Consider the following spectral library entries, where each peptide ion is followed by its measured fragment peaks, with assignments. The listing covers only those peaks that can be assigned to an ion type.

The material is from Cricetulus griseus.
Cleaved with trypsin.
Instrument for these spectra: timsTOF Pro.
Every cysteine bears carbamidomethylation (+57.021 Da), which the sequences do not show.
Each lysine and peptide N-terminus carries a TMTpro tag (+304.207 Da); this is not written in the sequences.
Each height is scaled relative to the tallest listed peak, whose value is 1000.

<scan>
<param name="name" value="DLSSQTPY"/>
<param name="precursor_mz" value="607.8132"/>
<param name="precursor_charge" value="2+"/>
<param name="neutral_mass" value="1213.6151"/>
<mz>279.133 420.241 533.325 592.356 602.349 620.358 679.390 689.379 707.387 807.449 835.445 908.501 918.491 936.493</mz>
<y>917 876 437 106 397 836 276 373 478 314 1000 182 74 176</y>
<annotation>"y2" "b1" "b2" "a3" "b3-H2O" "b3" "a4" "b4-H2O" "b4" "a5" "b5" "a6" "b6-H2O" "b6"</annotation>
</scan>
P(correct): 99%

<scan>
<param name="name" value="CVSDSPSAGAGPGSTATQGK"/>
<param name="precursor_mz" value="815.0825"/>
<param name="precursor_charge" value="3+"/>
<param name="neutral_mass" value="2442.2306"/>
<mz>343.161 465.245 508.340 564.313 575.821 619.368 636.398 651.345 737.448 766.371 808.487 809.077 853.403 909.541 996.562 1019.477 1037.489 1053.585 1108.516 1132.635 1207.645 1236.576 1293.612</mz>
<y>279 133 911 200 218 141 350 173 869 685 281 125 1000 207 173 86 104 144 146 252 201 123 190</y>
<annotation>"int(SPSA)" "b1" "y2" "b2" "y9 2+" "y3-NH3" "y3" "b3" "y4" "b4" "y5" "prec-H2O 3+" "b5" "y6" "y7" "b7-H2O" "b7" "y8" "b8" "y9-H2O" "y10" "b10" "b11"</annotation>
</scan>
P(correct): 99%

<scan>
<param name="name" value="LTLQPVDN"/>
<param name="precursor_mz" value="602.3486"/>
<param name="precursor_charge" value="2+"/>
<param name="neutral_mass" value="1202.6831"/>
<mz>231.064 248.086 347.153 390.304 418.297 444.209 501.335 519.346 604.433 614.416 632.429 732.489 743.471 760.487 857.549 1071.637</mz>
<y>41 63 53 30 262 134 172 766 210 90 1000 193 28 878 28 26</y>
<annotation>"y2-NH3" "y2" "y3" "a1" "b1" "y4" "b2-H2O" "b2" "a3" "b3-H2O" "b3" "a4" "b4-NH3" "b4" "b5" "b7"</annotation>
</scan>
P(correct): 99%